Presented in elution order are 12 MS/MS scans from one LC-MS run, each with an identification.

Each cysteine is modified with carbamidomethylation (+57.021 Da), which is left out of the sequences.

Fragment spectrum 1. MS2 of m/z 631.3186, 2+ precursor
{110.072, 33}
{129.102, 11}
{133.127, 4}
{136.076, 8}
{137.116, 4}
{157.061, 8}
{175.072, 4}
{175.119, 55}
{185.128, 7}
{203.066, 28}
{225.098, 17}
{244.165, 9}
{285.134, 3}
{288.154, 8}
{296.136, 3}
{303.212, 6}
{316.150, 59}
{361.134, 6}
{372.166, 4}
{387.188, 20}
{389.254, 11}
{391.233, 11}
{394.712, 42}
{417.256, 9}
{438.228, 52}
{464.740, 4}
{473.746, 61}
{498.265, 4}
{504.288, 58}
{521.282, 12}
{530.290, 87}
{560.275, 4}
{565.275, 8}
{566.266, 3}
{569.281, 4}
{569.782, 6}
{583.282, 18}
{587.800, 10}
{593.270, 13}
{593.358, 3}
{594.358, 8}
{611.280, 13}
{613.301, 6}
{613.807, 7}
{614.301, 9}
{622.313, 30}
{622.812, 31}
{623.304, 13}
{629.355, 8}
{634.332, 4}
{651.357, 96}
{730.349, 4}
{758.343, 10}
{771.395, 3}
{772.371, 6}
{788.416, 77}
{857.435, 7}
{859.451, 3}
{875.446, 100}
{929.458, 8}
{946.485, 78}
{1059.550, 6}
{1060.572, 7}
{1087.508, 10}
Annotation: 110.072 = imm(H), 175.072 = a2, 175.119 = y1, 185.128 = internal IA, 203.066 = b2, 225.098 = internal SH, 285.134 = internal HF, 288.154 = a3, 296.136 = internal ASH, 303.212 = y2, 316.150 = b3, 372.166 = internal SHF, 387.188 = b4, 394.712 = y6++, 417.256 = y3, 438.228 = y7++, 464.740 = y8-H2O++, 473.746 = y8++, 504.288 = y4, 521.282 = y9-H2O++, 530.290 = y9++, 583.282 = a6, 587.800 = y10++, 593.270 = b6-H2O, 611.280 = b6, 622.313 = prec-H2O++, 622.812 = prec-H2O++ M+1, 634.332 = y5-NH3, 651.357 = y5, 730.349 = a7, 758.343 = b7, 771.395 = y6-NH3, 788.416 = y6, 857.435 = y7-H2O, 875.446 = y7, 929.458 = y8-NH3, 946.485 = y8, 1087.508 = b10
First choice: SDIASHFSNKR
Match confidence: secure, 99%

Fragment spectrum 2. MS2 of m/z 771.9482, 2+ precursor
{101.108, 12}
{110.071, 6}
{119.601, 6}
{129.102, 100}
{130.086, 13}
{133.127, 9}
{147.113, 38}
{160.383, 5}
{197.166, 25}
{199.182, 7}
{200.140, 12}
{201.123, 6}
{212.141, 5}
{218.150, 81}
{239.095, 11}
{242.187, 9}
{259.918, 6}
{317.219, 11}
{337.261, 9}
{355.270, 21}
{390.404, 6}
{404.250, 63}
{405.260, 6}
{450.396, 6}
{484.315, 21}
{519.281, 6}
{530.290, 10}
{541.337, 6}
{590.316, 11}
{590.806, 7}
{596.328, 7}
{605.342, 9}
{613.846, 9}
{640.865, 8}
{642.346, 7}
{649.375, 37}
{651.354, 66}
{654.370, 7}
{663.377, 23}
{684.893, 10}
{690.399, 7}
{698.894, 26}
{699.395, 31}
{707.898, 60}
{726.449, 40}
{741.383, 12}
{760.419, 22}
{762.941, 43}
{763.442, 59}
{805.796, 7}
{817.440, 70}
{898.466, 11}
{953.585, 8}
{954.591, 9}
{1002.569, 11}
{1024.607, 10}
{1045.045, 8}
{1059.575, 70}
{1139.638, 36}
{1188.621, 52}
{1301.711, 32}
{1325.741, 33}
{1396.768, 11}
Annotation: 101.108 = a1, 129.102 = y1-H2O, 130.086 = y1-NH3, 147.113 = y1, 200.140 = y2-H2O, 201.123 = y2-NH3, 218.150 = y2, 242.187 = b2, 317.219 = y3, 337.261 = b3-H2O, 355.270 = b3, 404.250 = y4, 484.315 = b4, 519.281 = y5, 530.290 = y12++, 541.337 = b5, 590.316 = y6, 613.846 = b13++, 642.346 = y14-H2O++, 651.354 = y14++, 654.370 = b14-H2O++, 663.377 = b14++, 698.894 = b15++, 699.395 = y15-NH3++, 707.898 = y15++, 726.449 = b7, 760.419 = y8, 762.941 = prec-H2O++, 763.442 = prec-NH3++, 817.440 = y9, 953.585 = b10, 1002.569 = y11, 1024.607 = b11, 1059.575 = y12, 1139.638 = b12, 1188.621 = y13, 1301.711 = y14, 1325.741 = b14, 1396.768 = b15
First choice: KLLEGGKGGIADSVAK
Match confidence: secure, 99%

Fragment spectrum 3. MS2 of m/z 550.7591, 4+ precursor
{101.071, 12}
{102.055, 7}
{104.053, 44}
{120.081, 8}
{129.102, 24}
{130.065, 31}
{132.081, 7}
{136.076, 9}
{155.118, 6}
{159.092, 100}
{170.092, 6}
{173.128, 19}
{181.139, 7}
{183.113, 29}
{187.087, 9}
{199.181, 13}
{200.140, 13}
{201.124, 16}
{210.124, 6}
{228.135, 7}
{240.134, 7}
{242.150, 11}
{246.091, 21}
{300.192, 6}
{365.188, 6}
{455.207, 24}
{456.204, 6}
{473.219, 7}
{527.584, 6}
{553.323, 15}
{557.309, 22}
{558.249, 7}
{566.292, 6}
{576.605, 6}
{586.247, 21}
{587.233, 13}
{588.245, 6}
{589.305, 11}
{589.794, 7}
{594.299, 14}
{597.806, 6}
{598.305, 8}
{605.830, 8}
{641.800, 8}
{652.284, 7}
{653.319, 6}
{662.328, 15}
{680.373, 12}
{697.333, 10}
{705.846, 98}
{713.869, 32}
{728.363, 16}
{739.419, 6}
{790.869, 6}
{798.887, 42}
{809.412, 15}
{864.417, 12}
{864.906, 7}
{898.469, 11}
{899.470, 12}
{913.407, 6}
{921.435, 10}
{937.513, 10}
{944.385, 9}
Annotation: 101.071 = a1, 102.055 = imm(E), 104.053 = imm(M), 120.081 = imm(F), 129.102 = y1-H2O, 159.092 = imm(W), 200.140 = a2, 210.124 = b2-H2O, 228.135 = b2, 246.091 = internal MN, 455.207 = b4-H2O, 473.219 = b4, 576.605 = y13+++, 586.247 = b5-H2O, 587.233 = b5-NH3, 589.305 = y9-NH3++, 597.806 = y9++, 598.305 = y9++ M+1, 653.319 = y10-H2O++, 662.328 = y10++, 680.373 = y5, 697.333 = y11-NH3++, 705.846 = y11++, 798.887 = y12++, 809.412 = y6, 864.417 = y13++, 921.435 = y14++, 937.513 = y7
First choice: QVMNMWSEQEKETFREK
Match confidence: secure, 99%

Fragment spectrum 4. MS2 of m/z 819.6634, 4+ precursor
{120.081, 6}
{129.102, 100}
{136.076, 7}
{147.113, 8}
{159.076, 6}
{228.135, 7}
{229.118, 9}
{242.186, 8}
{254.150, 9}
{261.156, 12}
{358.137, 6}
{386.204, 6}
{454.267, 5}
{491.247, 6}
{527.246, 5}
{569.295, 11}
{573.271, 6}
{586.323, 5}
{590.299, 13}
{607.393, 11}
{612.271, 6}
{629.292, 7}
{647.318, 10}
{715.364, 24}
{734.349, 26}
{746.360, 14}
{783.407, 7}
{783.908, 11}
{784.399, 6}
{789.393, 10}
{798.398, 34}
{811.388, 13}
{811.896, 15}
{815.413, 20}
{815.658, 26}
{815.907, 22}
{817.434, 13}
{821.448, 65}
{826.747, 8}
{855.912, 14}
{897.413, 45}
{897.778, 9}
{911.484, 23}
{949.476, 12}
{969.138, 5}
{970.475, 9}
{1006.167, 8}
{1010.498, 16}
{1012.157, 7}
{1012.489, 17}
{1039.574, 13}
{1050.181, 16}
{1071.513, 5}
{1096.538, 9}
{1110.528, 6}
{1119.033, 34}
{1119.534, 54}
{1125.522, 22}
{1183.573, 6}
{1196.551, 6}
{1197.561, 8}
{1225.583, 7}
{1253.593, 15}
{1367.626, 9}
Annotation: 120.081 = imm(F), 129.102 = y1-H2O, 147.113 = y1, 242.186 = b2, 261.156 = y2, 454.267 = b4-H2O, 491.247 = y4, 527.246 = internal PSNVE, 569.295 = b5-NH3, 586.323 = b5, 746.360 = y19+++, 783.407 = b14++, 783.908 = b14++ M+1, 798.398 = b7, 815.413 = prec-NH3++++, 815.658 = prec-NH3++++ M+1, 815.907 = prec-NH3++++ M+2, 826.747 = y21+++, 855.912 = y14++, 911.484 = b8, 949.476 = y8, 969.138 = y25+++, 1012.157 = y26+++, 1012.489 = y26+++ M+1, 1039.574 = b9, 1096.538 = y9, 1110.528 = y19-NH3++, 1119.033 = y19++, 1119.534 = y19++ M+1, 1183.573 = b21-H2O++, 1225.583 = y10
First choice: KLETNPDIKPSNVEPMEKEFGLCKTENK
Match confidence: probable, 90%

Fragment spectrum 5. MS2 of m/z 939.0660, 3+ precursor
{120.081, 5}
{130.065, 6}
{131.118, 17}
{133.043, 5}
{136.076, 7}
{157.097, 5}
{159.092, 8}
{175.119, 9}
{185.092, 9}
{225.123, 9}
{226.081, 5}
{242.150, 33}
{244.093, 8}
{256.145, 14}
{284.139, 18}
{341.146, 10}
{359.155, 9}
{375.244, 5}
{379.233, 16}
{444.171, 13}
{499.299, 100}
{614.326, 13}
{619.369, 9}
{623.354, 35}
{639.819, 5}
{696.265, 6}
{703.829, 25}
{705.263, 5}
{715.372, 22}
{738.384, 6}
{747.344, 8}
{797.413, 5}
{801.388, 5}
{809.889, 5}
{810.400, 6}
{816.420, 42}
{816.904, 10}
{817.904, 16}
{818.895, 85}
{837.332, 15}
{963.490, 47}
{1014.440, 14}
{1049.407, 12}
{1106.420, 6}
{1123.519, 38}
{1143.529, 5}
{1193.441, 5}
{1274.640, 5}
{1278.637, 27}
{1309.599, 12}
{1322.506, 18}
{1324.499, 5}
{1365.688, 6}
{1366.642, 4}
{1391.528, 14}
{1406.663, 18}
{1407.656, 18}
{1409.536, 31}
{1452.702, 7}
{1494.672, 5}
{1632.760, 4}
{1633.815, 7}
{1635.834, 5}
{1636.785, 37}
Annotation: 120.081 = imm(F), 133.043 = imm(C(cam)), 136.076 = imm(Y), 157.097 = internal SP-CO, 159.092 = imm(W), 175.119 = y1, 185.092 = internal SP, 226.081 = b2-H2O, 244.093 = b2, 256.145 = internal PW-CO, 284.139 = internal PW, 444.171 = internal PWC, 499.299 = y4, 614.326 = y5, 696.265 = b12-H2O++, 703.829 = y11++, 715.372 = y6, 747.344 = y12++, 816.420 = y7, 837.332 = b6, 963.490 = y8, 1049.407 = b8, 1123.519 = y9, 1309.599 = y10, 1322.506 = b11, 1391.528 = b12-H2O, 1406.663 = y11, 1407.656 = y11 M+1, 1409.536 = b12
First choice: ENYCRNPDGSESPWCFTTDPNIR
Match confidence: secure, 99%

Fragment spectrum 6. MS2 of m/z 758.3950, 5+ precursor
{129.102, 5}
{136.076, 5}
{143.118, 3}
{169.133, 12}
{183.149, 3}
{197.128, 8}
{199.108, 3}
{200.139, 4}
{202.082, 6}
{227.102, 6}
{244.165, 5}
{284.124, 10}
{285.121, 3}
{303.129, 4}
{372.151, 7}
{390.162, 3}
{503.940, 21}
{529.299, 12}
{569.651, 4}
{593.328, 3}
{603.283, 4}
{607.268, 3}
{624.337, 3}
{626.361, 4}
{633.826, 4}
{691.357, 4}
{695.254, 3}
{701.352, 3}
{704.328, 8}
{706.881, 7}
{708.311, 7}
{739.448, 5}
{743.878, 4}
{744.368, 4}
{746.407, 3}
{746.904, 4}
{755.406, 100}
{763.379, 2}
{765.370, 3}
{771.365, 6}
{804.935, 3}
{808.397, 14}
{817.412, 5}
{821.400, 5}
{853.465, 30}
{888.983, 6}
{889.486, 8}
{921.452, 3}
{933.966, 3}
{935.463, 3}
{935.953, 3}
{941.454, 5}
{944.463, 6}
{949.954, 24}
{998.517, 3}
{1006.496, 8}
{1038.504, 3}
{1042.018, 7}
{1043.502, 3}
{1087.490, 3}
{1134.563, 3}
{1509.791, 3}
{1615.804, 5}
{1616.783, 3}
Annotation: 129.102 = y1-H2O, 136.076 = imm(Y), 169.133 = internal PV-CO, 197.128 = internal PV, 199.108 = internal EP-CO, 200.139 = b2, 227.102 = internal EP, 244.165 = y2, 284.124 = internal PEG, 503.940 = y13+++, 529.299 = b5, 626.361 = b6, 706.881 = y12++, 739.448 = y6, 743.878 = b13++, 746.407 = y13-H2O++, 746.904 = y13-NH3++, 755.406 = y13++, 804.935 = y14++, 808.397 = b14++, 853.465 = y15++, 888.983 = y16++, 889.486 = y16++ M+1, 921.452 = b16++, 941.454 = b17-NH3++, 949.954 = b17++, 998.517 = b9, 1006.496 = b18++, 1042.018 = b19++, 1509.791 = y13, 1615.804 = b14
First choice: AKLTDPKEDPIYDEPEGLAPVPPQGLYDLPREPK
Match confidence: probable, 90%

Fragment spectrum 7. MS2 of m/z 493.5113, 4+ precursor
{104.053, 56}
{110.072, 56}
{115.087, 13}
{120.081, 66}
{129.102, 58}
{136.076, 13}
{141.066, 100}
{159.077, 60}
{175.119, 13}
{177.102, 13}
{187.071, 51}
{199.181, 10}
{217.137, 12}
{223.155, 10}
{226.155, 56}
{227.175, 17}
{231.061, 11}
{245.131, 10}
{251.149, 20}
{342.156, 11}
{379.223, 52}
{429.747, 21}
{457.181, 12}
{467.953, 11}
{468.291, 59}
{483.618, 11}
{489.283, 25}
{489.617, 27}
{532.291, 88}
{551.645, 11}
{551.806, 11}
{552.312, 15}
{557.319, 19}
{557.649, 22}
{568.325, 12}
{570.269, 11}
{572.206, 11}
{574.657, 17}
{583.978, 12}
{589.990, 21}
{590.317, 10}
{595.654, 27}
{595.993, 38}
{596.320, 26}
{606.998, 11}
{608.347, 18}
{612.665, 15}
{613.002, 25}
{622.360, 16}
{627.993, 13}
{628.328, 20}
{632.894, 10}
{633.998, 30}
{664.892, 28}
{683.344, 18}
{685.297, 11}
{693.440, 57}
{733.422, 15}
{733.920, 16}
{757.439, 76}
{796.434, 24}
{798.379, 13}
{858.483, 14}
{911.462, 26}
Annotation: 104.053 = imm(M), 110.072 = imm(H), 120.081 = imm(F), 159.077 = a2, 175.119 = y1, 187.071 = b2, 199.181 = internal LL-CO, 217.137 = internal LM-CO, 223.155 = internal HL-CO, 226.155 = internal PK, 227.175 = internal LL, 231.061 = internal DD, 245.131 = internal LM, 251.149 = internal HL, 342.156 = internal GFH, 379.223 = y6++, 429.747 = y7++, 457.181 = internal DGFH, 468.291 = y4-CH4SO, 489.283 = y12+++, 489.617 = y12+++ M+1, 532.291 = y4, 551.806 = y9++, 552.312 = y9++ M+1, 557.319 = y14+++, 557.649 = y14+++ M+1, 595.654 = y15+++, 595.993 = y15+++ M+1, 608.347 = y10++, 632.894 = y11-CH4SO++, 633.998 = y16+++, 664.892 = y11++, 693.440 = y6-CH4SO, 733.422 = y12++, 733.920 = y12++ M+1, 757.439 = y6, 858.483 = y7
First choice: ADDGFHLLLMTPKPM(+15.99)IR
Match confidence: secure, 99%

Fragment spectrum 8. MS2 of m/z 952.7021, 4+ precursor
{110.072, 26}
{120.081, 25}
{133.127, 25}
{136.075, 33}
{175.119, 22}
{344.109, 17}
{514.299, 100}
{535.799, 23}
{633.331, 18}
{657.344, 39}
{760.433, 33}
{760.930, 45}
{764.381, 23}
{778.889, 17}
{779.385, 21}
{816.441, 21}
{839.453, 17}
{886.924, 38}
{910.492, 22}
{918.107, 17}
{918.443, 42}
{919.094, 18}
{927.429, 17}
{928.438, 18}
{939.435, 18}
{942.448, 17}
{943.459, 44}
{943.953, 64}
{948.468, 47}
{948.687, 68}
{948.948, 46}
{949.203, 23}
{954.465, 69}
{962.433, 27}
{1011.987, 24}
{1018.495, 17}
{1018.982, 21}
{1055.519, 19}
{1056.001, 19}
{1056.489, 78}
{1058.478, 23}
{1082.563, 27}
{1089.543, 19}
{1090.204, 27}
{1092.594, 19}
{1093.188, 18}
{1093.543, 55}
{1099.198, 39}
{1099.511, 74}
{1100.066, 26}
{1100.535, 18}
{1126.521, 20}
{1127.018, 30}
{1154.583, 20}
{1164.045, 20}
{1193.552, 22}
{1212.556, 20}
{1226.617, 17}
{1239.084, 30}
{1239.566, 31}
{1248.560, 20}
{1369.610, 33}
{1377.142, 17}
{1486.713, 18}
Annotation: 110.072 = imm(H), 120.081 = imm(F), 136.075 = imm(Y), 175.119 = y1, 514.299 = y4, 535.799 = y9++, 633.331 = b5, 657.344 = y11++, 764.381 = b6, 778.889 = y13++, 779.385 = y13++ M+1, 886.924 = y15++, 918.107 = y24+++, 918.443 = y24+++ M+1, 927.429 = b7, 928.438 = b7 M+1, 943.459 = y16++, 943.953 = y16++ M+1, 1011.987 = y17++, 1018.495 = b17++, 1055.519 = y18++, 1056.489 = b8, 1126.521 = b19++, 1127.018 = b19++ M+1, 1239.566 = b21-NH3++, 1369.610 = b11
First choice: RSIFEMYEPSELESSHLTDQDNEIRATDLPER
Match confidence: probable, 90%

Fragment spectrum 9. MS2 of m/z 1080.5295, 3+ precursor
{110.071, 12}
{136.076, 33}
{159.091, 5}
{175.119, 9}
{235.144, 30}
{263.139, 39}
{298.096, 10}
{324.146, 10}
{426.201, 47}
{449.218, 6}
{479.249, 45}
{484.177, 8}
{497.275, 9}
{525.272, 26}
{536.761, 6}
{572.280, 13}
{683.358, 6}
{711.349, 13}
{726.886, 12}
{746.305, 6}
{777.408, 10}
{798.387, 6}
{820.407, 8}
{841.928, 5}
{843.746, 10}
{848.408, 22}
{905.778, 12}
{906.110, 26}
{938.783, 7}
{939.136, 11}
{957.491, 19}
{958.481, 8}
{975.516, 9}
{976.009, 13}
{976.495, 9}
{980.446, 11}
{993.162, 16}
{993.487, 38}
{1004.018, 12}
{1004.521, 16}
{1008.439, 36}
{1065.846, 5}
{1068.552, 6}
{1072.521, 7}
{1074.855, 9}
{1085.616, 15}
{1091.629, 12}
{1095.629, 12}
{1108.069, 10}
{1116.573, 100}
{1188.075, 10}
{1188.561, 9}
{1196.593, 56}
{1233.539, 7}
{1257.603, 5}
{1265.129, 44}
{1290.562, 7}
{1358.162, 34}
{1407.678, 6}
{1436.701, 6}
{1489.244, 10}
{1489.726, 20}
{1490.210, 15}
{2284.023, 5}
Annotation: 110.071 = imm(H), 136.076 = imm(Y), 159.091 = imm(W), 175.119 = y1, 235.144 = a2, 263.139 = b2, 298.096 = internal HC, 324.146 = internal WH, 426.201 = b3, 449.218 = internal YVW, 479.249 = y8++, 484.177 = internal WHC, 497.275 = a4, 525.272 = b4, 536.761 = y9++, 572.280 = y10++, 683.358 = a5, 711.349 = b5, 726.886 = y13++, 777.408 = y14++, 841.928 = y15++, 848.408 = b6, 957.491 = y8, 975.516 = y18++, 976.009 = y18++ M+1, 980.446 = a7, 1004.018 = y19++, 1004.521 = y19++ M+1, 1008.439 = b7, 1072.521 = y9, 1074.855 = prec-NH3+++, 1108.069 = y21-NH3++, 1116.573 = y21++, 1188.075 = y22-NH3++, 1196.593 = y22++, 1233.539 = b9, 1265.129 = y23++, 1290.562 = b10, 1358.162 = y24++, 1407.678 = y25++
First choice: YVYVWHCPQGPGLETPLVADTSGAYFRR
Match confidence: secure, 99%

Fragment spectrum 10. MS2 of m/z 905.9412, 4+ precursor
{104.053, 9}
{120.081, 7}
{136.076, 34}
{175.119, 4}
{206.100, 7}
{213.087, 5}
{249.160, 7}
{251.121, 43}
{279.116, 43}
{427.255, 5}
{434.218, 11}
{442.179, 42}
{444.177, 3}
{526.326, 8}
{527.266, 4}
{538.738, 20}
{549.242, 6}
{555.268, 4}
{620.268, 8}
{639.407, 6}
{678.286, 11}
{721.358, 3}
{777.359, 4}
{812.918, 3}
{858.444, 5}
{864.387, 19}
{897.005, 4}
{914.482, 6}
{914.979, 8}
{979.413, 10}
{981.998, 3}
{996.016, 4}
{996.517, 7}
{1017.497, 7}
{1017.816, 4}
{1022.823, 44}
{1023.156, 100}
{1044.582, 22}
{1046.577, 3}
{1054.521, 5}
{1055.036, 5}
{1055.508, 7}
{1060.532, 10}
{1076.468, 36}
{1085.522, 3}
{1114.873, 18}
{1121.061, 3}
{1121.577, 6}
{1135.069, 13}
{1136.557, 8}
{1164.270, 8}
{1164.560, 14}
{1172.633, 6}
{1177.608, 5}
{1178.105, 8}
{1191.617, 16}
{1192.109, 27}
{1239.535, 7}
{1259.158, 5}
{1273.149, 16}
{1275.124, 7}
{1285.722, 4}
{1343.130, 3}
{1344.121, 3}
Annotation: 104.053 = imm(M), 120.081 = imm(F), 136.076 = imm(Y), 175.119 = y1, 213.087 = internal PD, 251.121 = a2, 279.116 = b2, 434.218 = y3, 442.179 = b3, 527.266 = a4, 538.738 = y9++, 549.242 = y4, 555.268 = b4, 620.268 = y10++, 678.286 = y5, 777.359 = y6, 864.387 = y7, 979.413 = y8, 1017.497 = y17-NH3++, 1022.823 = y26+++, 1023.156 = y26+++ M+1, 1054.521 = y18++, 1060.532 = y27+++, 1076.468 = y9, 1085.522 = b18++, 1114.873 = y28+++, 1135.069 = b19++, 1191.617 = b20++, 1192.109 = b20++ M+1, 1239.535 = y10, 1273.149 = b21++, 1343.130 = y23++
First choice: MFYIPQRPYMSVGSLRDQVIYPDSVEDMQR
Match confidence: secure, 99%

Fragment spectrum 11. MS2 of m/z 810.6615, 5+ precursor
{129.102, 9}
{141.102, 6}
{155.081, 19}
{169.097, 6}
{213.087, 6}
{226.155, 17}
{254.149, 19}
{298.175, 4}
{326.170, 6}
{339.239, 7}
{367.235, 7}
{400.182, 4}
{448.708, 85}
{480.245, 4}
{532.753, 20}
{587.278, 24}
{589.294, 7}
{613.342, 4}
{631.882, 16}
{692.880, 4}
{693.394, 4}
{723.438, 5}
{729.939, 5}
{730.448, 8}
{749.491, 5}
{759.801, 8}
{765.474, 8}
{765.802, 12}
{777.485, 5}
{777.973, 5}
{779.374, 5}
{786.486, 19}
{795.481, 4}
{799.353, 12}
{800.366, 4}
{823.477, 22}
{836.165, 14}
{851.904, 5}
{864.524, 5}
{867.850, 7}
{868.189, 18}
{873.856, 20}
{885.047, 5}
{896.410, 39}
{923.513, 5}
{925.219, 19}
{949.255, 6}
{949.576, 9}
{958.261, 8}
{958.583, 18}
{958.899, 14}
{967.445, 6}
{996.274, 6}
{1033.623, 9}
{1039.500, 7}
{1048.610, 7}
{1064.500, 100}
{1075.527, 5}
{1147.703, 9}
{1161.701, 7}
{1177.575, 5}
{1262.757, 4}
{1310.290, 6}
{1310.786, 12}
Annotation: 141.102 = internal PA-CO, 155.081 = internal GP, 169.097 = internal PA, 213.087 = internal PD, 254.149 = internal PGV, 298.175 = internal TPV, 326.170 = internal PDL, 339.239 = internal PIK, 367.235 = internal LPGV, 400.182 = y7++, 448.708 = y8++, 480.245 = internal PDLPG, 532.753 = y10++, 587.278 = y5, 589.294 = y11++, 613.342 = b7, 631.882 = b13++, 729.939 = b15++, 765.474 = b23+++, 765.802 = b23+++ M+1, 777.485 = b16-H2O++, 777.973 = b16-NH3++, 786.486 = b16++, 795.481 = a9, 799.353 = y7, 823.477 = b9, 836.165 = b25+++, 873.856 = b26+++, 896.410 = y8, 925.219 = b28+++, 967.445 = y9, 1033.623 = b11, 1064.500 = y10, 1147.703 = b23++, 1161.701 = b12, 1177.575 = y11, 1262.757 = b13, 1310.290 = b26++, 1310.786 = b26++ M+1
First choice: RGTIGAGPIPIKTPVIPVKTPTVPDLPGVLPAPPDGPEER
Match confidence: probable, 90%

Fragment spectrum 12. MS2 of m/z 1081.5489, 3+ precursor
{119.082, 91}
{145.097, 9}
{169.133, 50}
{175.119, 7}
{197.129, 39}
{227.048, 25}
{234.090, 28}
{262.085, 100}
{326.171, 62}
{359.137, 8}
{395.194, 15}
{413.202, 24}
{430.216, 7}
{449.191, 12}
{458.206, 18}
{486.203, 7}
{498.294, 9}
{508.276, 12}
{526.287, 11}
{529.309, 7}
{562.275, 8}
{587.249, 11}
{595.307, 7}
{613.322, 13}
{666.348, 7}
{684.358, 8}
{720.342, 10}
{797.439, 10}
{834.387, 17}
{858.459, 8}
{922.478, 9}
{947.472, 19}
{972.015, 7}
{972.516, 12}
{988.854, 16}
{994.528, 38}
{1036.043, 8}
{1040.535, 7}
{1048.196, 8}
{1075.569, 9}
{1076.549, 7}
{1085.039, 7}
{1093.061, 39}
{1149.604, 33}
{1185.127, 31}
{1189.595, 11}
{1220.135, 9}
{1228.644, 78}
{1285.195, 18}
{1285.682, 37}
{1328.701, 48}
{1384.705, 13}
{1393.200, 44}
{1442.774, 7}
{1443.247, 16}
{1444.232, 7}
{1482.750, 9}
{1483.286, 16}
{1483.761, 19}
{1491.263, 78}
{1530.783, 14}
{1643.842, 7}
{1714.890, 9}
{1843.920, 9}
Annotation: 169.133 = internal PV-CO, 175.119 = y1, 197.129 = internal PV, 234.090 = a2, 262.085 = b2, 326.171 = internal PVE, 359.137 = b3, 413.202 = internal PVES, 449.191 = y3, 458.206 = b4, 486.203 = internal CPVE, 526.287 = internal PVESL, 562.275 = y4, 587.249 = b5, 595.307 = y10++, 613.322 = internal PVESLS, 720.342 = y6, 834.387 = y7, 922.478 = y16++, 947.472 = y8, 972.015 = y17++, 972.516 = y17++ M+1, 1036.043 = y18++, 1075.569 = y9, 1093.061 = y19++, 1149.604 = y20++, 1185.127 = y21++, 1189.595 = y10, 1220.135 = y22-NH3++, 1228.644 = y22++, 1285.195 = y23++, 1285.682 = y11-NH3, 1328.701 = y24++, 1384.705 = y25-NH3++, 1393.200 = y25++, 1442.774 = y26++, 1482.750 = y27-NH3++, 1491.263 = y27++, 1530.783 = y13, 1643.842 = y14, 1714.890 = y15, 1843.920 = y16
First choice: TCPVESLSAINQVEALNNLNKLNSALCNR
Match confidence: secure, 99%

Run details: Sample organism: Homo sapiens. Sample details: extract: whole proteome; method: triplex SILAC (light/medium/heavy), basic reversed-phase fractionation, Q Exactive; silac mix: light DMSO, medium lenalidomide 1 uM, heavy lenalidomide 10 uM; fraction: 01. Proteins were proteolysed with trypsin. The spectra were recorded with HCD fragmentation.